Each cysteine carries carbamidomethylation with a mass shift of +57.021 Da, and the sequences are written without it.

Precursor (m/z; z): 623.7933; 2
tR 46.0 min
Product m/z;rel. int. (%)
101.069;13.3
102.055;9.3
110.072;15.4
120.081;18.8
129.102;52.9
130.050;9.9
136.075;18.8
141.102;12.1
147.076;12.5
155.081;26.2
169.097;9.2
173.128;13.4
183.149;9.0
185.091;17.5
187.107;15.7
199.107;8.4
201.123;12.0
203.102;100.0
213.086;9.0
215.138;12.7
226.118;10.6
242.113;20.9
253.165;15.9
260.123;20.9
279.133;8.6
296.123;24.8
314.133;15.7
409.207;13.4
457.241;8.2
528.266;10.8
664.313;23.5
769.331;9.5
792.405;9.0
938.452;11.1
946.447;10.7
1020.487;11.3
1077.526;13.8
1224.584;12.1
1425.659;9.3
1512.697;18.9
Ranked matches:
1. DPTITDGSLSGPS (high)
Molecular formula: C51H83N13O23; Explained intensity: 36%; Backbone bonds with an ion: 5 of 12; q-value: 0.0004; Organism: Mus musculus; Observed mass: 1245.572 Da; Order not fixed by the main ion series: D1-P2, I4-T5, D6-S10, P12-S13
Assignments: 185.091: a2 | 203.102: y2 | 213.086: b2 | 242.113: y3-H2O | 260.123: y3 | 296.123: b3-H2O | 314.133: b3 | 409.207: b4-H2O | 528.266: b5 | 769.331: b8-H2O
Another precursor seems to contribute: NNQSSNFGPMKGGNFGGR (3+), giving 664.313: y7 | 792.405: y8 | 1077.526: y11 | 1224.584: y12 | 1425.659: y14 | 1512.697: y15

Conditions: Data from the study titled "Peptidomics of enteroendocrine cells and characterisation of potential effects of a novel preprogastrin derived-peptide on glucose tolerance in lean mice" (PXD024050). The sample under study is from Mus musculus. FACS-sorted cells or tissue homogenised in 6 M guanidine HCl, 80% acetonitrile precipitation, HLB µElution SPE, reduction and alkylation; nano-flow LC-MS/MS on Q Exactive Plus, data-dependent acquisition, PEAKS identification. The peptides were not produced by a protease digestion step.